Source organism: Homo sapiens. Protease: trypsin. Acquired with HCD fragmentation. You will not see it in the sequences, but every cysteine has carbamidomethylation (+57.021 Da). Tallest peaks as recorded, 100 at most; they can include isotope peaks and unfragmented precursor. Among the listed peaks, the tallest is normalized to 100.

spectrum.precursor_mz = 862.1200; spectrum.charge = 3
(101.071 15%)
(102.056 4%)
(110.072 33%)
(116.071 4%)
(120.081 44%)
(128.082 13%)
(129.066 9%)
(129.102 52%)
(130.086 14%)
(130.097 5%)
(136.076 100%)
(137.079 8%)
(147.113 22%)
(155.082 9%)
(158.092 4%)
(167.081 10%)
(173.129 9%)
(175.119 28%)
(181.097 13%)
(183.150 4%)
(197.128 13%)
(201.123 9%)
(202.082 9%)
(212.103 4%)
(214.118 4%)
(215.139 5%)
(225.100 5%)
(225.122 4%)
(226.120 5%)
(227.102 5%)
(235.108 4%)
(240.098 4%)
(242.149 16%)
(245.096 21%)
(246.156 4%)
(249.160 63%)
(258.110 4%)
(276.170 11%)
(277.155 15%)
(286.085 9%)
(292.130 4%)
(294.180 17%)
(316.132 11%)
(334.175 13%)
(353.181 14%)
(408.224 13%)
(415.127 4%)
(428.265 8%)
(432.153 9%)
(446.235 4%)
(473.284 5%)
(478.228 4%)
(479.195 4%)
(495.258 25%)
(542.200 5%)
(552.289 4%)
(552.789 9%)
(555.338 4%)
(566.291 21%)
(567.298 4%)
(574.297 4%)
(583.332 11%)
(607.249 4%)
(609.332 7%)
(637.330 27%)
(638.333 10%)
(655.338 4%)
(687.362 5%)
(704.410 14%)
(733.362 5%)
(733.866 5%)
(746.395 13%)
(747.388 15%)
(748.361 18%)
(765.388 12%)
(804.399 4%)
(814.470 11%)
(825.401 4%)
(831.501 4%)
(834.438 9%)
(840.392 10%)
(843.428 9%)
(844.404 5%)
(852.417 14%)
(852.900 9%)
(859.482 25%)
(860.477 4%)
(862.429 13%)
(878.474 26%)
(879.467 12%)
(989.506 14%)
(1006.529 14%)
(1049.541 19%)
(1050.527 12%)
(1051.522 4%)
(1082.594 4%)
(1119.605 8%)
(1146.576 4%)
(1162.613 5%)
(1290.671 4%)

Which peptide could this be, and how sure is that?
LYGFKIHPM[+15.9949]AYQLQLQAASNFK, probability 99%

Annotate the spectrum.
y1 147.113; y2 294.180; y3 408.224; y4 495.258; y5 566.291; y6 637.330; y7 765.388; y8 878.474; y9 1006.529; y10 1119.605; b2 277.155; b3 334.175; b5 609.332; b7 859.482; b9(2+) 552.289; b12(2+) 733.362; y1-H2O 129.102; y1-NH3 130.086; y2-H2O 276.170; y4-NH3 478.228; y7-NH3 748.361; y9-NH3 989.506; b6-H2O 704.410; a2 249.160; SN internal 202.082; AY internal 235.108; QL internal 242.149; PM[+15.9949] internal 245.096; YQ internal 292.130; PM[+15.9949]A internal 316.132; PM[+15.9949]AY internal 479.195; imm Q 101.071; imm H 110.072; imm F 120.081; imm Y 136.076; imm Y iso1 137.079; y5 iso1 567.298; y6 iso1 638.333; b12(2+) iso1 733.866

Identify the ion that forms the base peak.
The peak at m/z 136.076 is assigned to imm Y, which represents the immonium ion of tyrosine.